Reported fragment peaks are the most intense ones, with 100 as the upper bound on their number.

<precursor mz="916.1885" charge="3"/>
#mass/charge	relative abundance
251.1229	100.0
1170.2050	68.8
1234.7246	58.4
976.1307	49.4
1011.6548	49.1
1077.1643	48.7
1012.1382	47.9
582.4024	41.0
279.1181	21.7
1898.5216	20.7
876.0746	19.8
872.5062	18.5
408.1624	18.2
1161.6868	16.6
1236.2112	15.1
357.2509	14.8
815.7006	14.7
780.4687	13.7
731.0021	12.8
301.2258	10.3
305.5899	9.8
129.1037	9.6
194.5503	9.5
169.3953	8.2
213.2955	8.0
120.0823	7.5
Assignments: [(120.0823, "Imm-F"), (129.1037, "y1-H2O"), (251.1229, "a2"), (279.1181, "b2"), (357.2509, "y3"), (408.1624, "b3"), (582.4024, "y5"), (780.4687, "y22^3"), (872.5062, "y24^3"), (876.0746, "y16^2"), (976.1307, "y18^2"), (1011.6548, "y19^2"), (1077.1643, "y20^2"), (1161.6868, "y22-NH3^2"), (1170.2050, "y22^2"), (1234.7246, "y23^2")]
Proposed sequence: MFEGEMASLTAILKTNTVKVPKPIK
Estimated confidence: 90%
Runners-up: nothing close
Mods: none; Calculated monoisotopic mass: 2745.5173 Da; Mass error: +9.6 ppm; Intensity explained: 78%; Cleavages seen: 9 of 24; From protein: Ketosamine-3-kinase (FN3KRP, Q9HA64); Residues: 51-75

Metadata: The sample originates from Homo sapiens. Proteins were proteolysed with trypsin. Fragmentation was done with HCD.